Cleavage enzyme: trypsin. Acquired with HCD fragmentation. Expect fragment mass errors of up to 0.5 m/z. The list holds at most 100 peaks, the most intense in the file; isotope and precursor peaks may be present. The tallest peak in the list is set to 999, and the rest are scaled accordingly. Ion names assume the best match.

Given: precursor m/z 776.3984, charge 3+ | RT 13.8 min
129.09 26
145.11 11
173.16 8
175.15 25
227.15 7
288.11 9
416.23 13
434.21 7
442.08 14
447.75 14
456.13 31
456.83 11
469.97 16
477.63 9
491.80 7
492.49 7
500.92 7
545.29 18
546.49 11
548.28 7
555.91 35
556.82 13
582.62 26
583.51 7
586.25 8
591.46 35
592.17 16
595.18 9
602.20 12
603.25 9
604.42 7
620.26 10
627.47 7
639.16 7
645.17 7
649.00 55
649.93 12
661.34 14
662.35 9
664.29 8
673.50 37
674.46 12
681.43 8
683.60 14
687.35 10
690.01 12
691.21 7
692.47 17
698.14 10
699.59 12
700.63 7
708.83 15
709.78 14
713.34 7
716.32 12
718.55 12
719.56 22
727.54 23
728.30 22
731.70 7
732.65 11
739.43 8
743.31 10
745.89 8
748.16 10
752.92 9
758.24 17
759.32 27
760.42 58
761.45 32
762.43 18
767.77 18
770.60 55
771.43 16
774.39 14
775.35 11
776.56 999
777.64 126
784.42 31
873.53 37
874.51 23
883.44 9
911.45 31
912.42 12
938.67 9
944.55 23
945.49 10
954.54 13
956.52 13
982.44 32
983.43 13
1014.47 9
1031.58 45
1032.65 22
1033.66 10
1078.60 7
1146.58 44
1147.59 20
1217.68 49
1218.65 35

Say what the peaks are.
a2+ (145.11) | b2+ (173.16) | y1+ (175.15) | y2+ (288.11) | y3+ (416.23) | b9++ (491.80) | y4+ (545.29) | b10++ (555.91) | b11++ (591.46) | b12++ (649.00) | b6+ (687.35) | b13++ (692.47) | y13++ (708.83) | y6+ (760.42) | y6+ isotope (761.45) | parent-H2O+++ (770.60) | b7+ (774.39) | b15++ (784.42) | y7+ (873.53) | y7+ isotope (874.51) | b8+ (911.45) | b8+ isotope (912.42) | y8+ (944.55) | y8+ isotope (945.49) | b18++ (956.52) | b9+ (982.44) | b9+ isotope (983.43) | y9+ (1031.58) | y9+ isotope (1032.65) | y10+ (1146.58) | y10+ isotope (1147.59) | y11+ (1217.68) | y11+ isotope (1218.65)

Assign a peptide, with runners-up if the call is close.
TAQTRESHAKADSAISQEQLR (99%)

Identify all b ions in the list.
b2, b6, b7, b8, b9, b10, b11, b12, b13, b15 and b18.